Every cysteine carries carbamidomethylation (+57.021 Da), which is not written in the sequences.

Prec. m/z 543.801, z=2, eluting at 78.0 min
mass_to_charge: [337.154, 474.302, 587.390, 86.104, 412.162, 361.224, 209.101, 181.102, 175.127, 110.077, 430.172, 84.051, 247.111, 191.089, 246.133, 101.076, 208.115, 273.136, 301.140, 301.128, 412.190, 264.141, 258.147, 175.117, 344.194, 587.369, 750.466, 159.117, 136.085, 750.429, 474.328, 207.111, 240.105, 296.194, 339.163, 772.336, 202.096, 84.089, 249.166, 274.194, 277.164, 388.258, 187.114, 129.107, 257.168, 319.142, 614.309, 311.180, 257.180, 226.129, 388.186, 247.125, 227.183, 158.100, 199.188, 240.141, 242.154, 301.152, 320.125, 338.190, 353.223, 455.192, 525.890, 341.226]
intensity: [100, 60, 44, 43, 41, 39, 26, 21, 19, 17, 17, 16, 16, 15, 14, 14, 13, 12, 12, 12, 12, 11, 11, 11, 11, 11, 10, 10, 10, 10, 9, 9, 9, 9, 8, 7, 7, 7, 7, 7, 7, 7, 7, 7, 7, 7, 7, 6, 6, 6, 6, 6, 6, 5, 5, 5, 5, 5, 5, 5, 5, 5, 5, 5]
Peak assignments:
175.117 y1 +R
274.194 y2 +V
361.224 y3 +S
474.302 y4 +I
587.390 y5 +I
750.466 y6 +Y
209.101 b2 +[-17.0265]-QP
337.154 b3 +Q
257.168 y2-NH3
344.194 y3-NH3
191.089 b2-H2O
319.142 b3-H2O
320.125 b3-NH3
181.102 a2
Best match: [-17.0265]-QPQYIISVR (almost certain, 99%)
Modified residues: cyclisation to pyroglutamate on the N-terminus; Backbone bonds with an ion: 7 of 8; Source protein: Transcriptional regulatory protein ArsR (arsR, O24973); Protein's organism: Helicobacter pylori; Measured neutral mass: 1085.587 Da; Residues whose order the peaks leave open: Q1-P2

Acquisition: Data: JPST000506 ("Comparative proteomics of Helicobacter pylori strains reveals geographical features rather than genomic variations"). Sample details: organism: Helicobacter pylori. Peptides were produced with trypsin as the protease.